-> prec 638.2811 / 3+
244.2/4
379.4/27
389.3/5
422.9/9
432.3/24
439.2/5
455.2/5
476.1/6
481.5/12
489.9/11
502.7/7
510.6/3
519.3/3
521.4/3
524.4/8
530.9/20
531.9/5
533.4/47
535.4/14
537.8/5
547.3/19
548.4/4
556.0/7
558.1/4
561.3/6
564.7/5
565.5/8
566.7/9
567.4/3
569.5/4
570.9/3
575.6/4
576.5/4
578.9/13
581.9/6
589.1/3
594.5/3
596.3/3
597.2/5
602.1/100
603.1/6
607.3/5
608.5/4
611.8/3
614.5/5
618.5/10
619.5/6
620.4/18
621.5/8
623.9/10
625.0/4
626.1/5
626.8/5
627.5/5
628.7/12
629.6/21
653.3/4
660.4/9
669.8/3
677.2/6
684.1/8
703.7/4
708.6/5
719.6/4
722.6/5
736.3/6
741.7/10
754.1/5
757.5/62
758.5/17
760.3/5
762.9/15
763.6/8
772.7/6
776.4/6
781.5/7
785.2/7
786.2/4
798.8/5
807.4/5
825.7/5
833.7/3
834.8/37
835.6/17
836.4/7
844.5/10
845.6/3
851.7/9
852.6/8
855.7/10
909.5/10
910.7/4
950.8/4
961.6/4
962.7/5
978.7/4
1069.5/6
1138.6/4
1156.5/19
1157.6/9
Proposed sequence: LGFAGDGYQC[+57.0215]SPIDPC[+57.0215]R, 99%
PTMs: carbamidomethylation on C10 and carbamidomethylation on C16 | Chemical formula: C81H121N23O27S2 | Calculated mass: 1911.8244 Da | Error: -1.5 ppm | Backbone bonds with an ion: 9 of 16 | Protein match: Stabilin-1 (STAB1, Q9NY15) | Protein positions: 936-952 | Species: Homo sapiens | Observed mass: 1911.821 Da | Order not fixed by the main ion series: L1-A4, G5-D6, G7-Y8, P15-R17
Marked peaks:
379.4,y6++
389.3,b4
422.9,y7++
432.3,y3
533.4,a6
535.4,b10++
547.3,y4
548.4,y4 13C
561.3,b6
566.7,y9++
578.9,b11++
618.5,b7 or b12-H2O++
660.4,y5
684.1,b13++
741.7,b14++
757.5,y6
758.5,y6 13C
762.9,y13++
781.5,b8
844.5,y7
845.6,y7 13C
909.5,b9
910.7,b9 13C
1069.5,b10
1156.5,b11
1157.6,b11 13C

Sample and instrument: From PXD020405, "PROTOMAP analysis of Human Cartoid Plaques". Sample from Homo sapiens. The sample: material: carotid atherosclerotic plaque tissue; clinical group: carotid atherosclerosis; method: SDS-PAGE in-gel tryptic digest, label-free LC-MS/MS; fraction: gel band 1. Digestion: trypsin. MS/MS fragmentation: CID. Fragments were measured at unit resolution, so match them within 0.5 m/z.